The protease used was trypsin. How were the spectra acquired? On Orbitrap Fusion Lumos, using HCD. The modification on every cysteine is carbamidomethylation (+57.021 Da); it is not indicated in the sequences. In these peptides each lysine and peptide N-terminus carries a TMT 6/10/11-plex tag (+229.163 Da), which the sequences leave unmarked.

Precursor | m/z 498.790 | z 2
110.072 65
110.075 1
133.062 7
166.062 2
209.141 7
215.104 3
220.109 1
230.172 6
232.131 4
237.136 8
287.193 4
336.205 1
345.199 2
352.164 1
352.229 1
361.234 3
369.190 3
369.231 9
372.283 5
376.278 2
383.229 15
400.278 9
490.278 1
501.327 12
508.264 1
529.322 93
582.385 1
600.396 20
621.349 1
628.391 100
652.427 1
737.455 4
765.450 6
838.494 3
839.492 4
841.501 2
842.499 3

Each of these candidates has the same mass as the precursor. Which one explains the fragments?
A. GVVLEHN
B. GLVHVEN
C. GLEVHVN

The peptide is GLEVHVN (C).

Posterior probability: 99%
Explained peaks: imm. H 110.072 | y1 133.062 | internal VH-CO 209.141 | y2-NH3 215.104 | intact tag 230.172 | y2 232.131 | internal VH 237.136 | b1 287.193 | internal VHV 336.205 | y3-NH3 352.164 | y3 369.190 | a2 372.283 | b5^2 383.229 | b2 400.278 | prec-NH3^2 490.278 | a3 501.327 | b3 529.322 | a4 600.396 | b4 628.391 | a5 737.455 | b5 765.450